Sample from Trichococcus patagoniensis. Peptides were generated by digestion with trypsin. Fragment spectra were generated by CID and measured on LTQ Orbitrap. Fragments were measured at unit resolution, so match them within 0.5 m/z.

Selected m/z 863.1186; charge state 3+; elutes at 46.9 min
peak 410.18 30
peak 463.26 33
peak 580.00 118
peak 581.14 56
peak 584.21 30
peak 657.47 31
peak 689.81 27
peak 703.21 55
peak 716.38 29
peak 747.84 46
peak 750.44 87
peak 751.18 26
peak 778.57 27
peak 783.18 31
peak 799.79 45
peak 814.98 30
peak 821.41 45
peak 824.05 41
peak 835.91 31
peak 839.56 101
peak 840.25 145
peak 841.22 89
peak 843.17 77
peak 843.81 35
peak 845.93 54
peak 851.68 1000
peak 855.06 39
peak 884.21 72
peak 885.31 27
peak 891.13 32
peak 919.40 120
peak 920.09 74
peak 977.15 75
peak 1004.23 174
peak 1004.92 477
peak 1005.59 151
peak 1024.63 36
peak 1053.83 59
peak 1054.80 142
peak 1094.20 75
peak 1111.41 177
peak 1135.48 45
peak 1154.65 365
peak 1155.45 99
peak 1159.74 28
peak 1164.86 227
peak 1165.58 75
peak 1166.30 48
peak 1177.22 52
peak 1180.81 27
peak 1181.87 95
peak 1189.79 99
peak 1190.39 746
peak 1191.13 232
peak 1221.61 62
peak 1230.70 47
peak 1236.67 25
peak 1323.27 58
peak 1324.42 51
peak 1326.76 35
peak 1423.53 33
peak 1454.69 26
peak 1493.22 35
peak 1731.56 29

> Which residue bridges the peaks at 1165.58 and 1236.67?
Delta = 71.09; match: alanine (A) (residue mass 71.04).

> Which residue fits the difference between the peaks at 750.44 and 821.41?
Here the gap is 70.97, a match for alanine (A) with its residue mass of 71.04.

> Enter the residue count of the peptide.
Residues: 25.

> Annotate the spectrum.
y10 (1165.58); y11 (1236.67); y17²⁺ (919.40); y19²⁺ (1004.92); y20²⁺ (1053.83); y21²⁺ (1111.41); y22²⁺ (1154.65); y23²⁺ (1190.39); y24³⁺ (839.56); b6 (580.00); b8 (750.44); b9 (821.41); b12 (1135.48); b23²⁺ (1164.86); y15²⁺ or b18-H2O²⁺ (840.25); b6+i (581.14)

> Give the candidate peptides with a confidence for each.
  AHASNVGIASNLESAAGFLMEKEIK (confident)